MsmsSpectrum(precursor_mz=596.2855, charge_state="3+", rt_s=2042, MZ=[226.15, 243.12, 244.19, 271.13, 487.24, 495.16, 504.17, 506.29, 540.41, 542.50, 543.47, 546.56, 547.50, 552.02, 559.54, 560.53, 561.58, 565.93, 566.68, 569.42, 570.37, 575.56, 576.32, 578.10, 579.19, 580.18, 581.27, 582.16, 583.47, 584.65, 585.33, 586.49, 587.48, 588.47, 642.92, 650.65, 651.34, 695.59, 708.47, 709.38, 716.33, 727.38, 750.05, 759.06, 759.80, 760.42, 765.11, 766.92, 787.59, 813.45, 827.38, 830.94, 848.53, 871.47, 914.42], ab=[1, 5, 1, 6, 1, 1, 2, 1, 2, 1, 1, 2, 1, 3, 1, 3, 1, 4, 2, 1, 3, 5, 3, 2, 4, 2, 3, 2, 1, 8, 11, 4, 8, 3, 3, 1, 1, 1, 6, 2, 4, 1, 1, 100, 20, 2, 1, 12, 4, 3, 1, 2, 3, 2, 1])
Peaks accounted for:
- 759.06: y14++
- 271.13: b2+
- 708.47: y13++
- 243.12: a2+
- 552.02: y10++
Interpretation: (cam)-NVTDVVNTC(cam)HDAGISK
Probability correct: 35%
Other candidates: none

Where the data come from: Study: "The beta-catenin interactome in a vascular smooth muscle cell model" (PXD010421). The sample was obtained from Rattus norvegicus. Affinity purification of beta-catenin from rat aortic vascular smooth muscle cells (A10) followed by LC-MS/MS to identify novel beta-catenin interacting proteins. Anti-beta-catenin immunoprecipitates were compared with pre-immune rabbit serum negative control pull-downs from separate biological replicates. The sample: strain: A10 (ATCC CRL-1476); material: aortic vascular smooth muscle cells; medium: high glucose DMEM with 10% fetal bovine serum; treatment: rabbit serum control pull-down; extract: immunoprecipitate eluate. Digested with trypsin. These are CID spectra acquired on LTQ Orbitrap Elite. Fragment masses are of low resolution, good to about 0.5 m/z.